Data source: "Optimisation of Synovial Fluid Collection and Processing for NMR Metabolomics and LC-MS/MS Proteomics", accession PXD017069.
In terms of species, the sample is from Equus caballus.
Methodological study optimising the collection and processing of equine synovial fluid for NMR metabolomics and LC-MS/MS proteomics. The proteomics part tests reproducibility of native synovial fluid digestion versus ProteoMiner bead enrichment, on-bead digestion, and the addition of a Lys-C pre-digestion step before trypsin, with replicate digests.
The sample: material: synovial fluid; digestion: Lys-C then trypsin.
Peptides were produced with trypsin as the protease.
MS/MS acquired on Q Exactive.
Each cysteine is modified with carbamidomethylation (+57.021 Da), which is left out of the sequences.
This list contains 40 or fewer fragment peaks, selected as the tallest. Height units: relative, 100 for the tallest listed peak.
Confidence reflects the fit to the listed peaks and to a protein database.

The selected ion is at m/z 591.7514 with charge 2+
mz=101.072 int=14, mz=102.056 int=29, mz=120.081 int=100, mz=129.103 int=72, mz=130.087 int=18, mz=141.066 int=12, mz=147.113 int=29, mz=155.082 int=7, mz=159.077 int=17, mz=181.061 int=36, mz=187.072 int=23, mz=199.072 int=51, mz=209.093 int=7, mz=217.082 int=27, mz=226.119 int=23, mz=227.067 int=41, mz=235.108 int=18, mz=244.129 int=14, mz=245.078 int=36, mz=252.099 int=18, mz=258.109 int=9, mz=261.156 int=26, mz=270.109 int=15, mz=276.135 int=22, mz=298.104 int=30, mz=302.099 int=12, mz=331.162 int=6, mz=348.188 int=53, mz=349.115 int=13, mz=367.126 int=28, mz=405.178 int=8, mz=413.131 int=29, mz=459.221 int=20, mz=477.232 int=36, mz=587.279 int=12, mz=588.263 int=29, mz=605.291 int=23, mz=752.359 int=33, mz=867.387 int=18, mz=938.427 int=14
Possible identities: {"EDADFQESNK": "99%"}
Chemical formula: C48H71N13O22
Calculated monoisotopic mass: 1181.4837 Da
Precursor error: +3.9 ppm
Matched intensity: 78%
Source protein: Ceruloplasmin (CP, F6PQ46)
Observed mass: 1181.488 Da
Stretches of unproven order: E1-D2
Peak annotations: 101.072 (imm Q) | 102.056 (a1) | 120.081 (imm F) | 129.103 (y1-18) | 130.087 (y1-17) | 147.113 (y1) | 159.077 (DA-28 internal) | 187.072 (DA internal) | 217.082 (a2) | 227.067 (b2-18) | 244.129 (y2-17) | 245.078 (b2) | 258.109 (QE internal) | 261.156 (y2) | 276.135 (FQ internal) | 298.104 (b3-18) | 302.099 (DAD internal) | 331.162 (y3-17) | 348.188 (y3) | 405.178 (FQE internal) | 413.131 (b4-18) | 459.221 (y4-18) | 477.232 (y4) | 587.279 (y5-18) | 588.263 (y5-17) | 605.291 (y5) | 752.359 (y6) | 867.387 (y7) | 938.427 (y8)